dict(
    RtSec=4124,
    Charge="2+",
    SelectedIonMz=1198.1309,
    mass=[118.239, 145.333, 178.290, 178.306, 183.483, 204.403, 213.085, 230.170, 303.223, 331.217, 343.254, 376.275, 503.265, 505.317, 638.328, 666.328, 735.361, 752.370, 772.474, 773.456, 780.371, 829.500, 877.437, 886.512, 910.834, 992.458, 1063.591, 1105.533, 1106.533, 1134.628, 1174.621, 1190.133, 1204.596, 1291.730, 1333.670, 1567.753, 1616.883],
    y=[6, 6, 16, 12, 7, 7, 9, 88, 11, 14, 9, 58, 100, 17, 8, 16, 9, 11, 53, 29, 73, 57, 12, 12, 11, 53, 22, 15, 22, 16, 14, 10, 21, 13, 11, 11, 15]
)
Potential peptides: {"(tmt)-TGDYNPDLVQAYGPGLEK(tmt)": "99%"}
Formula: C102[13C]8H169N23[15N]2O34; Precursor error: -0.0 ppm; Explained intensity: 71%; Specificity: one end was not made by the enzyme; Residues the ladder does not order: G2-D3, P6-D7, A11-Y12, P14-L16
Annotation: 213.09: internal-PD | 230.17: cleaved tag | 303.22: a1 | 331.22: b1 | 376.28: y1 | 503.27: b3 | 505.32: y2 | 666.33: b4 | 772.47: y5 | 780.37: b5 | 829.50: y6 | 992.46: b7 | 1063.59: y8 | 1105.53: b8 | 1174.62: y9-NH3 | 1204.60: b9

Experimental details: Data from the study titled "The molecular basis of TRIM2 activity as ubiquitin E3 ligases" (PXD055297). Species listed for the study: Homo sapiens and Mus musculus. Conditions of this sample: method: TMT isobaric labelling, high pH reversed-phase fractionation, nanoLC-MS/MS DDA; fraction: fraction 11. The protease here was trypsin. Ion dissociation was performed by HCD.